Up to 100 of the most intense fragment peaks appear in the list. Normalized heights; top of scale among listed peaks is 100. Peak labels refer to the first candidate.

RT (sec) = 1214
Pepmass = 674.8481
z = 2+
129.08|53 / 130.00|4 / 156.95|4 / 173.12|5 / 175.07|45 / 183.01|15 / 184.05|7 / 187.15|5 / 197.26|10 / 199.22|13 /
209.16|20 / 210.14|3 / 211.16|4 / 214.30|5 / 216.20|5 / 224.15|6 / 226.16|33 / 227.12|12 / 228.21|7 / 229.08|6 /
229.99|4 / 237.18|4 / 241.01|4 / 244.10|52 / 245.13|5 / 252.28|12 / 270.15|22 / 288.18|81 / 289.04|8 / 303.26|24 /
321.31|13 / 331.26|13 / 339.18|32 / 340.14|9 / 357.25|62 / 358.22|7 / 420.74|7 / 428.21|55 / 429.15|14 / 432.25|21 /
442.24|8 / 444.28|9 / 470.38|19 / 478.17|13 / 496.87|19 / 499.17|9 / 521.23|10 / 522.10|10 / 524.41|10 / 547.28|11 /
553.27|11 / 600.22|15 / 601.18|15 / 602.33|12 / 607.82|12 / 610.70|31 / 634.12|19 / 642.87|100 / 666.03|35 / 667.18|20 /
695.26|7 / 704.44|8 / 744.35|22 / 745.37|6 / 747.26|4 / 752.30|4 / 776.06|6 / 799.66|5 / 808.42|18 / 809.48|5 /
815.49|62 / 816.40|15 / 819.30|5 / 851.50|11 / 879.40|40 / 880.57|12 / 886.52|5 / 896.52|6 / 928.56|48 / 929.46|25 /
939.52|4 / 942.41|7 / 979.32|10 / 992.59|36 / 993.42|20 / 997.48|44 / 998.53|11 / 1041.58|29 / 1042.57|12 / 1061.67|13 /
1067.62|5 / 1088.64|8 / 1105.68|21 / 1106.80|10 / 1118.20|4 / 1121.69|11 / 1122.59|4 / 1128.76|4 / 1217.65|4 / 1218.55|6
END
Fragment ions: y1 175.07 | y2 303.26 | y3 432.25 | y4 547.28 | y6 808.42 | y7 879.40 | y8 992.59 | y8 2+ 496.87 | y9 1105.68 | y9 2+ 553.27 | b2 244.10 | b3 357.25 | b4 470.38 | b2-H2O 226.16 | b3-H2O 339.18 | a2 216.20 | a4 442.24 | prec-H2O 2+ 666.03 | b3 iso1 358.22 | y6 iso1 809.48 | y7 iso1 880.57 | y8 iso1 993.42 | y9 iso1 1106.80
Best candidate: DKLLANM[Oxidation]DEKR
ID confidence: secure
Other candidates: none close
Modified residues: oxidation on M7
Bond coverage: 8 of 10
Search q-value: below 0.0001
Source protein: 3-oxoacyl-acyl-carrier protein reductase FabG4 (fabG4, I7G1P3)
Species: Mycolicibacterium smegmatis
Precursor neutral mass: 1347.682 Da

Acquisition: The sample is from Mycolicibacterium smegmatis. Sample conditions: material: whole cells; medium: Middlebrook 7H9; time: mid-exponential phase (OD600 0.8); genotype: nagA deletion mutant. Peptides were generated by digestion with trypsin. Acquisition was done on Orbitrap Fusion. The fragment scans are low resolution (about ±0.5 m/z).